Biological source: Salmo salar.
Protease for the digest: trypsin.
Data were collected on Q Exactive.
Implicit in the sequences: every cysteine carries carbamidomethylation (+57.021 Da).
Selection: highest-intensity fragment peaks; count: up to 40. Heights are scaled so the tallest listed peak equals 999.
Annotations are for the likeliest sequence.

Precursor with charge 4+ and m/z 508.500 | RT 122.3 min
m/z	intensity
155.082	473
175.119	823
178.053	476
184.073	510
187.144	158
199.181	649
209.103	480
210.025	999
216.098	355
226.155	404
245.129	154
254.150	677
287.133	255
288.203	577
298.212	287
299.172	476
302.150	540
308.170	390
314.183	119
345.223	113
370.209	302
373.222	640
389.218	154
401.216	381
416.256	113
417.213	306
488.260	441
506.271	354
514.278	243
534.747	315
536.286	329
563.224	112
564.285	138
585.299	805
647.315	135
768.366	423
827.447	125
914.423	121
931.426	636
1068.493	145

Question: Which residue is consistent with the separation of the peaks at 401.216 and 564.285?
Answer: For a gap of 163.069, the match is tyrosine (Y), with residue mass 163.063.

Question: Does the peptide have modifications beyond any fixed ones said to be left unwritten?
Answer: Yes, the peptide has dioxidation on W14.

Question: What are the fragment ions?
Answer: 175.12: y1 | 245.13: b2 | 254.15: PGV internal | 288.20: y2 | 299.17: QVA internal | 302.15: b3 | 308.17: VAH internal | 373.22: a4 | 401.22: b4 | 417.21: PGVY internal | 488.26: y3-18 | 506.27: y3 | 534.75: y7^2 | 536.29: a5 | 563.22: HYFD internal | 564.29: b5 | 647.32: b6-18 | 768.37: y5 | 931.43: y6 | 1068.49: y7

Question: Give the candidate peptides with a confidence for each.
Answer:
* FPGVYTQVAHYFDW[+31.9898]IR	fairly high, 90%

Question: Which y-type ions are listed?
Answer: y1, y2, y3, y5, y6 and y7.

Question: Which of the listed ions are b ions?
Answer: b2, b3, b4 and b5.

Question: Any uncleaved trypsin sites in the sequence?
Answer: No missed sites.

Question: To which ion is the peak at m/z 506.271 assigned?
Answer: Peak at m/z 506.271, assigned y3: the last 3 residues (WIR), charge 1+.